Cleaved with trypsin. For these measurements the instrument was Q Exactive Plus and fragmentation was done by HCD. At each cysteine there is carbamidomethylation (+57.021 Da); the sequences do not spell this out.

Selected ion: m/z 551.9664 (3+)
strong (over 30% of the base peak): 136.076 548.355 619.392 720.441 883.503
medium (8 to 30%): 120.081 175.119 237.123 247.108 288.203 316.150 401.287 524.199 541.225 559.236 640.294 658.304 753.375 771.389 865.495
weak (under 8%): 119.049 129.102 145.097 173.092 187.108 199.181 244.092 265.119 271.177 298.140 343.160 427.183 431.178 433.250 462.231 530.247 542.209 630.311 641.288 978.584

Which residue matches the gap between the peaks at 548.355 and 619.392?
Difference 71.037, in line with alanine (A) (residue mass 71.037).

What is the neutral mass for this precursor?
1652.877 Da, where the mass equals 3 times (m/z − 1.00728).

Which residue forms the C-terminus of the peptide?
Arginine, symbol R.

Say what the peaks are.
[(175.12, "y1 +R"), (288.20, "y2 +L"), (401.29, "y3 +I"), (548.36, "y4 +F"), (619.39, "y5 +A"), (720.44, "y6 +T"), (883.50, "y7 +Y"), (244.09, "b2 +QD"), (343.16, "b3 +V"), (559.24, "b5 +TD"), (658.30, "b6 +V"), (771.39, "b7 +L"), (271.18, "y2-17"), (865.50, "y7-18"), (433.25, "y7-18(2+)"), (978.58, "y8-18"), (427.18, "b4-17"), (541.23, "b5-18"), (542.21, "b5-17"), (640.29, "b6-18"), (753.38, "b7-18"), (630.31, "a6"), (145.10, "internal TA-28"), (173.09, "internal TA"), (237.12, "internal YT-28"), (247.11, "internal YT-18"), (265.12, "internal YT"), (298.14, "internal DVT-18"), (316.15, "internal DVT"), (431.18, "internal DVTD"), (120.08, "imm F"), (136.08, "imm Y")]

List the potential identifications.
QDVTDVLYTAFILR
P(correct): 99%
Other possibilities: n/a

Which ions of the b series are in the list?
b2, b3, b5, b6 and b7.

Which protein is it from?
Flagellar protein FliL (fliL, P0ABY0), residues 141 to 154.

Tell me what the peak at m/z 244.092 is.
It is b2 at m/z 244.092: the first 2 residues (QD), charge 1+.